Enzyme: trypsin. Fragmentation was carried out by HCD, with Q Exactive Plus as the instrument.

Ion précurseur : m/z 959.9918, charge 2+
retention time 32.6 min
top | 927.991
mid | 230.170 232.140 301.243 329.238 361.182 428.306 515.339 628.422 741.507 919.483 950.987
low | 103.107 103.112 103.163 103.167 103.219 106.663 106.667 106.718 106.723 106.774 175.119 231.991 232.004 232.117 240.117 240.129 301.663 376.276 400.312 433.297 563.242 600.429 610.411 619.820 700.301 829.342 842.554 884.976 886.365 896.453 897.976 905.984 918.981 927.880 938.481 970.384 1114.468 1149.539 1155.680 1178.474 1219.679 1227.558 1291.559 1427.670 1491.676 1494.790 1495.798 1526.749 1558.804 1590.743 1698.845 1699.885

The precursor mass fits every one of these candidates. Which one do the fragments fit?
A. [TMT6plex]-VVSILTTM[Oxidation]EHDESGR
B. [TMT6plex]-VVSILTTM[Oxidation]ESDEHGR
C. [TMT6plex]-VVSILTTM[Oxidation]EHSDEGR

Answer: C

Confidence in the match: secure
Ion assignments:
175.119  y1
230.170  cleaved tag
232.140  y2
301.243  a1
329.238  b1
361.182  y3
400.312  a2
428.306  b2
515.339  b3
563.242  y5
600.429  a4
610.411  b4-H2O
628.422  b4
700.301  y6
741.507  b5
829.342  y7
842.554  b6
927.991  precursor-CH4SO++
950.987  precursor-H2O++
1114.468  y10-CH4SO
1155.680  b9-CH4SO
1178.474  y10
1219.679  b9
1227.558  y11-CH4SO
1291.559  y11
1427.670  y13-CH4SO
1491.676  y13
1494.790  b12-CH4SO
1495.798  b12-CH4SO M+1
1526.749  y14-CH4SO
1558.804  b12
1590.743  y14